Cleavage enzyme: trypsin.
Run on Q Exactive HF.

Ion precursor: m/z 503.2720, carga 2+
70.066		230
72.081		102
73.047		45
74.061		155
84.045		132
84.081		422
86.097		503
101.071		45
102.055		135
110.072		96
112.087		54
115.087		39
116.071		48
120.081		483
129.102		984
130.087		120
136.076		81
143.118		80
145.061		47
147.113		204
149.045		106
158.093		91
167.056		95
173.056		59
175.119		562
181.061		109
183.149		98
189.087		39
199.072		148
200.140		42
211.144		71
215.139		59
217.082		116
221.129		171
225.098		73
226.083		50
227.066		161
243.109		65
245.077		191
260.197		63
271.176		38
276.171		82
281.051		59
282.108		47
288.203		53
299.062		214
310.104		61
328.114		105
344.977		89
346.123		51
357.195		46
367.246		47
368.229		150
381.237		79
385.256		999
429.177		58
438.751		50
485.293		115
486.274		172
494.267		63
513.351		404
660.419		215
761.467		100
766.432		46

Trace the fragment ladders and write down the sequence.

For precursor m/z 503.2720 and charge 2+: neutral mass 1004.529 Da.

The y series is read from the C-terminus and starts from water plus a proton (19.018):
y1 175.119: +156.101 = R
y2 288.203: +113.084 = L/I
y3 385.256: +97.053 = P
y4 513.351: +128.095 = K
y5 660.419: +147.068 = F
y6 761.467: +101.048 = T
Step from the final y ion to the whole peptide (MH+): 244.07 = possibly D + E, or M(+15.99) + P (order not shown)

The b series is read from the N-terminus and starts from a proton (1.007):
b2 245.077: +244.070 = possibly D + E, or M(+15.99) + P (order not shown)
b3 346.123: +101.046 = T

The steps fix <244.070>TFKPLR, where a mass stands for residues that they leave open. L = Leu or Ile.

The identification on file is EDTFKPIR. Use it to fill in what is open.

- ED: calculated 244.070, observed 244.070
The peptide's calculated mass is 1004.529 Da.

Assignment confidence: high, 99%
Explained peaks: y1 175.119, y2 288.203, y3 385.256, y4 513.351, y5 660.419, y6 761.467, y6^2 381.237, y7^2 438.751, b2 245.077, b3 346.123, y1-NH3 158.093, y2-NH3 271.176, y3-H2O 367.246, y3-NH3 368.229, b2-H2O 227.066, b3-H2O 328.114, a1 102.055, a2 217.082, precursor-H2O^2 494.267, internal PI-CO 183.149, internal PI 211.144, internal FK 276.171, imm P 70.066, imm T 74.061, imm E-H2O 84.045, imm K-NH3 84.081, imm L/I 86.097, imm R-NH3 112.087, imm F 120.081